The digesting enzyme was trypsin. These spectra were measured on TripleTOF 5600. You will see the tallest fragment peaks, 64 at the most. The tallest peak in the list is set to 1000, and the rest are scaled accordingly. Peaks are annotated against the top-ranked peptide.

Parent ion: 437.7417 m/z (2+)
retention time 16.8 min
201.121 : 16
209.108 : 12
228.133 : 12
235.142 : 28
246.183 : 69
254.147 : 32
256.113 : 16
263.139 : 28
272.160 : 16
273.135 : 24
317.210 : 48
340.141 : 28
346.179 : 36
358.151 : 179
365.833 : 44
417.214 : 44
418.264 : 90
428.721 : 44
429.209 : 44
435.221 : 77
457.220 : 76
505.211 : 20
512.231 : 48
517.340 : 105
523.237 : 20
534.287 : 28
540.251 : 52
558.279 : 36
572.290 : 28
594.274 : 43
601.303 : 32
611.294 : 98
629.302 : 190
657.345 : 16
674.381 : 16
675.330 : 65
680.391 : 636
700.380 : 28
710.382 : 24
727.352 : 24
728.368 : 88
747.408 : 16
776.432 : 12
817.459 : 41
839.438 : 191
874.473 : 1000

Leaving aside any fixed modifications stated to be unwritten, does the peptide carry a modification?
No.

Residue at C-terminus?
K, that is, lysine.

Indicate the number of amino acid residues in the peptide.
Length: 8 residues.

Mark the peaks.
| m/z | ion |
|---|---|
| 246.18 | y2 |
| 418.26 | y4 |
| 517.34 | y5 |
| 680.39 | y6 |
| 817.46 | y7 |
| 358.15 | b3 |
| 457.22 | b4 |
| 629.30 | b6 |
| 728.37 | b7 |
| 201.12 | y4-NH3++ |
| 340.14 | b3-H2O |
| 540.25 | b5-H2O |
| 611.29 | b6-H2O |
| 700.38 | a7 |
| 874.47 | precursor |
| 235.14 | int(YV-CO) |
| 254.15 | int(VTA-H2O) |
| 263.14 | int(YV) |
| 272.16 | int(VTA) |
| 435.22 | int(YVTA) |

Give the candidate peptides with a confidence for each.
* GHYVTAVK, probability 99%

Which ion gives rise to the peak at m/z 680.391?
Identity of m/z 680.391: y6 - the last 6 residues (YVTAVK), charge 1+.